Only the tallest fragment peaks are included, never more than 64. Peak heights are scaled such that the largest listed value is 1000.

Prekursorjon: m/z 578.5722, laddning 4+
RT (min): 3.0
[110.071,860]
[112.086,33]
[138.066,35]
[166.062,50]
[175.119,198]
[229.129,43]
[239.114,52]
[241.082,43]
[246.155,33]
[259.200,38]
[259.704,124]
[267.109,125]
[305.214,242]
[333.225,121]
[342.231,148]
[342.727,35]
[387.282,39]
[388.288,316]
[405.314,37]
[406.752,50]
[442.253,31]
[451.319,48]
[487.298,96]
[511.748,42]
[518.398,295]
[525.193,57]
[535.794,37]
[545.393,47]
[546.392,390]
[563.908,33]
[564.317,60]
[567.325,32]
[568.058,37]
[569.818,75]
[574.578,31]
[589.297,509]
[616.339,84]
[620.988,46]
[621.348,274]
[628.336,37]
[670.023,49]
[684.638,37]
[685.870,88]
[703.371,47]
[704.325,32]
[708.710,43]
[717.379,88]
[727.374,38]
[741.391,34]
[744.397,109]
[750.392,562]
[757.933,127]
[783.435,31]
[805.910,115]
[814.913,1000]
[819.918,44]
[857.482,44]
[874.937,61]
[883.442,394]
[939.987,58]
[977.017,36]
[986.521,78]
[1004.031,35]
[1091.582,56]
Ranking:
1) K(tmtpro)IHEEEVRELQEQLAR: almost certain
Chemical formula: C93[13C]7H168N28[15N]2O32
Calculated mass: 2310.2616 Da
Error: -0.8 ppm
Intensity explained: 78%
Bonds covered: 14 of 15
Order not fixed by the main ion series: V7-R8
Assignments: y1 = 175.119, y2 = 246.155, y4 = 487.298, y5 = 616.339, y6 = 744.397, y7 = 857.482, y8 = 986.521, y10²⁺ = 621.348, y11²⁺ = 685.870, y12²⁺ = 750.392, y13²⁺ = 814.913, y14²⁺ = 883.442, y14³⁺ = 589.297, y15²⁺ = 939.987, b2 = 546.392, b3²⁺ = 342.231, b4²⁺ = 406.752, b6²⁺ = 535.794, b13²⁺ = 977.017, y2-NH3 = 229.129, y6-NH3 = 727.374, y12-H2O²⁺ = 741.391, y13-H2O²⁺ = 805.910, y14-NH3²⁺ = 874.937, b3-H2O²⁺ = 333.225, a1 = 405.314, a2 = 518.398, int. HE-CO = 239.114, int. HE = 267.109, int. HEEE = 525.193, imm H = 110.071, imm R-NH3 = 112.086, whole tag = 305.214

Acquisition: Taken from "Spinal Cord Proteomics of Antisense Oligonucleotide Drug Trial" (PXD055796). Derived from Homo sapiens. Experimental condition: run type: fraction series; material: spinal cord tissue; extract: high-pH reversed-phase peptide fraction; fraction: 55. The protease here was trypsin. Acquisition: HCD on Orbitrap Astral.